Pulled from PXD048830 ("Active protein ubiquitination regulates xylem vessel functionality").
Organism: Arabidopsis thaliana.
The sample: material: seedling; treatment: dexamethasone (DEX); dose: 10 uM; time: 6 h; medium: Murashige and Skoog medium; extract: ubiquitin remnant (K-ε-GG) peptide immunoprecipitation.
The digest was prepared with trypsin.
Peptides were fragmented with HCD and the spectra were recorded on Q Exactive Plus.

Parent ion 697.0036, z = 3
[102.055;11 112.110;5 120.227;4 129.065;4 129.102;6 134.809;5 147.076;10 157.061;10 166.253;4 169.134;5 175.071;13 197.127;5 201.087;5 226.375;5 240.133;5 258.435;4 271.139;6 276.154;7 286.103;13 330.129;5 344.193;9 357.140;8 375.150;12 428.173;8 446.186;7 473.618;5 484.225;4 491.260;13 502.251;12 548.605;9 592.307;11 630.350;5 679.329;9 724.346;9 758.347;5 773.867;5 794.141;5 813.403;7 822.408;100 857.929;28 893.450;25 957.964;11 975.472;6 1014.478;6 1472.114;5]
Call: SSEAAPVETK(gg)SEEKPEEK [98%]
PTMs: a diglycine remnant of ubiquitin on K10
Elemental formula: C86H141N23O37
Monoisotopic mass: 2087.9859 Da
Precursor error: +1.5 ppm
Matched intensity: 74%
Backbone bonds with an ion: 9 of 17
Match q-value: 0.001
Observed mass: 2087.989 Da
Peak labels: 276.154 -> y2, 502.251 -> y4, 630.350 -> y5, 975.472 -> y8, 724.346 -> y11(2+), 822.408 -> y13(2+), 857.929 -> y14(2+), 893.450 -> y15(2+), 957.964 -> y16(2+), 175.071 -> b2, 375.150 -> b4, 446.186 -> b5, 129.102 -> y1-H2O, 813.403 -> y13-H2O(2+), 157.061 -> b2-H2O, 286.103 -> b3-H2O, 357.140 -> b4-H2O, 428.173 -> b5-H2O, 147.076 -> a2, 169.134 -> int. PV-CO, 197.127 -> int. PV, 201.087 -> int. EA, 240.133 -> int. AAP, 344.193 -> int. TK(gg), 102.055 -> E immonium